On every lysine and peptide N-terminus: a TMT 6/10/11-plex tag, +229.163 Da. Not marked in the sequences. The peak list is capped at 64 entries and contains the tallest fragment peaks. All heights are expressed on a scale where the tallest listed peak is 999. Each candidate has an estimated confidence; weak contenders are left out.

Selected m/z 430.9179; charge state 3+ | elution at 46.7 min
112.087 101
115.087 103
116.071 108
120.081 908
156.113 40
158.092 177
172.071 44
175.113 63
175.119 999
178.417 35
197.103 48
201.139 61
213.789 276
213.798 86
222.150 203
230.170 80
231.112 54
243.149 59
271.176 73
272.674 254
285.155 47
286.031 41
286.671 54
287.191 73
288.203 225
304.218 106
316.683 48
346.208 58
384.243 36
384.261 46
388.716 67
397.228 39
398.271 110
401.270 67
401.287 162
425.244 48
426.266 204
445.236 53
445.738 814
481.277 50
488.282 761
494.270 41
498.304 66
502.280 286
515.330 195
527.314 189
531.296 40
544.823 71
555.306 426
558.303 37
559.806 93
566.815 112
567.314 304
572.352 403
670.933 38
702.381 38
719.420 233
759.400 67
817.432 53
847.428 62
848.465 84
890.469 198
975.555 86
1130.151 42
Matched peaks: 175.119 [y1]; 120.081 [Imm-F]; 445.738 [b6 2+]; 555.306 [b3-NH3]; 572.352 [y5]; 502.280 [b7 2+]; 719.420 [y6]; 288.203 [y2]; 426.266 [b2-NH3]; 222.150 [b2 2+]; 890.469 [b6]; 515.330 [y4]; 158.092 [y1-NH3]; 401.287 [y3]; 112.087 [Imm-R-NH3]; 848.465 [y7]; 230.170 [intact tag]; 271.176 [y2-NH3]; 287.191 [b1]; 759.400 [b5-NH3]; 388.716 [b5 2+]; 498.304 [y4-NH3]; 286.671 [b3 2+]; 425.244 [precursor-NH3 3+]; 285.155 [int GNL]; 384.261 [y3-NH3]; 172.071 [int GN]; 494.270 [y8-NH3 2+]; 702.381 [b4-NH3]
Plausible peptides:
  GREFGNLIR (99%)
Modified residues: only the fixed ones
Calculated mass: 1289.7407 Da
Precursor error: -6.8 ppm
Intensity explained: 63%
Bonds covered: 8 of 8
Protein match: Cytochrome b-c1 complex subunit 8 (UQCRQ, A0A3Q2HF92)
Protein's organism: Equus caballus
Neutral mass: 1289.732 Da
Peptide ends: one end was not made by the enzyme
Residues the ladder does not order: none

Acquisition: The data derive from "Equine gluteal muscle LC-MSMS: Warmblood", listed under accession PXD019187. Material from Equus caballus was analysed. Conditions of this sample: strain: Warmblood; material: gluteus medius muscle; mixed groups: myofibrillar myopathy and control horses in one TMT10 set; extract: RIPA buffer protein extract, tryptic peptides. Protein digestion was performed with trypsin. MS used: Q Exactive HF.